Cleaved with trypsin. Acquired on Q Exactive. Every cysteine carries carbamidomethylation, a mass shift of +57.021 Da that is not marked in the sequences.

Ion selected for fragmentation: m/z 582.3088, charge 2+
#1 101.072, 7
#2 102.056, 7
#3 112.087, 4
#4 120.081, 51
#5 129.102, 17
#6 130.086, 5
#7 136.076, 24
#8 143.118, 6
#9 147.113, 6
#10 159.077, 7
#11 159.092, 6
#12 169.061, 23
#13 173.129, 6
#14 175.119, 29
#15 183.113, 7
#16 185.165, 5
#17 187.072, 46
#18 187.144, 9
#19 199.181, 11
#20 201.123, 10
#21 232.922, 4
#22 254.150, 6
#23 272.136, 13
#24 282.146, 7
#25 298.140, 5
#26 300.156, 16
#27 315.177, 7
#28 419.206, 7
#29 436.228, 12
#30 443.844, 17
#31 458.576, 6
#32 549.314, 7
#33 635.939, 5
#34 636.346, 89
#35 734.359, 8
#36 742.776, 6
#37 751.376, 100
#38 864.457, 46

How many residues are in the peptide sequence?
Number of residues: 10.

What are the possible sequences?
EGLLDSLFNR [very high, 99%]

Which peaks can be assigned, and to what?
102.06 a1; 112.09 imm(R-NH3); 120.08 imm(F); 159.08 a2; 169.06 b2-H2O; 173.13 internal-SL-CO; 175.12 y1; 183.11 internal-SL-H2O; 187.07 b2; 201.12 internal-SL; 272.14 y2-NH3; 282.15 b3-H2O; 300.16 b3; 419.21 y3-NH3; 436.23 y3; 549.31 y4; 636.35 y5; 751.38 y6; 864.46 y7

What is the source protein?
CBS domain-containing protein (HMPREF9195_00045, A0AA87NNV5, Treponema medium), residues 136 to 145.

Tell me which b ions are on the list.
b2 and b3.

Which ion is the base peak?
The m/z 751.376 peak is y6, meaning the last 6 residues (DSLFNR), charge 1+.

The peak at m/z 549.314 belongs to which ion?
The m/z 549.314 peak is y4, meaning the last 4 residues (LFNR), charge 1+.